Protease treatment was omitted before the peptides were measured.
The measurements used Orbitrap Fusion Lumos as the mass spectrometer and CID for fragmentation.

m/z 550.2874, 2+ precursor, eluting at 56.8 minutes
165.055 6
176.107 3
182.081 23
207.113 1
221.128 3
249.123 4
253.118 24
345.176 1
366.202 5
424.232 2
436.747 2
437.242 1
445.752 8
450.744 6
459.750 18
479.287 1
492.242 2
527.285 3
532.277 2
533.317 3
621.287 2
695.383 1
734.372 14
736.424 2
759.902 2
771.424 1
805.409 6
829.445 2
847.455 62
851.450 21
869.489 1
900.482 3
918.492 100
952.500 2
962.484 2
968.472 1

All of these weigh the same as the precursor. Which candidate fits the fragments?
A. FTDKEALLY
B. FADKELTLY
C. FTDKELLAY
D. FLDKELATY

C fits best. Matched b and y ions per candidate: 11 for A, 5 for B, 15 for C and 4 for D.

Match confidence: 99%
Fragment matches: y1 at 182.081, a2 at 221.128, b2 at 249.123, y2 at 253.118, internal-TDK at 345.176, y3 at 366.202, b7(2+) at 424.232, b8-H2O(2+) at 450.744, b8(2+) at 459.750, y4 at 479.287, b4 at 492.242, b5 at 621.287, b6 at 734.372, y6 at 736.424, b7-H2O at 829.445, b7 at 847.455, y7 at 851.450, b8-H2O at 900.482, b8 at 918.492, y8 at 952.500